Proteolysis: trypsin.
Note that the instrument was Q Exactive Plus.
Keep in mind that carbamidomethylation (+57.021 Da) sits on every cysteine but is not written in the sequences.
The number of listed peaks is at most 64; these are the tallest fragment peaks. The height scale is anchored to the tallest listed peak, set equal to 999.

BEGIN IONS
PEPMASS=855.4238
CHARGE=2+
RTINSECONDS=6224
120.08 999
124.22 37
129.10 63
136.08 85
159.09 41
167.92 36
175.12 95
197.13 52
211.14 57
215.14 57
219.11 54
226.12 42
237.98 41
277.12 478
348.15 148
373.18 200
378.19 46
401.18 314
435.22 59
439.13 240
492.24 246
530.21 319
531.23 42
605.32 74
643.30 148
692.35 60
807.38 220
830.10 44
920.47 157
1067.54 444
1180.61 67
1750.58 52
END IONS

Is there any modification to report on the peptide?
Yes, the peptide carries cyclisation to pyroglutamate on the N-terminus.

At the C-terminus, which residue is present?
Lysine, K.

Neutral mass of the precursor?
With 1.00728 as the proton mass, (m/z − 1.00728) × 2 = 1708.833 Da.

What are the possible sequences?
[Gln->pyro-Glu]-QAAFEIFLDSLGGSSGK
Certainty: 99%

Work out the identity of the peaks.
  378.19 y4+
  435.22 y5+ +G
  492.24 y6+ +G
  605.32 y7+ +L
  692.35 y8+ +S
  807.38 y9+ +D
  920.47 y10+ +L
  1067.54 y11+ +F
  1180.61 y12+ +I
  401.18 b4+
  530.21 b5+ +E
  643.30 b6+ +I
  129.10 y1-H2O+
  226.12 a3+
  373.18 a4+
  219.11 internal AF
  277.12 internal FE
  348.15 internal AFE
  120.08 F immonium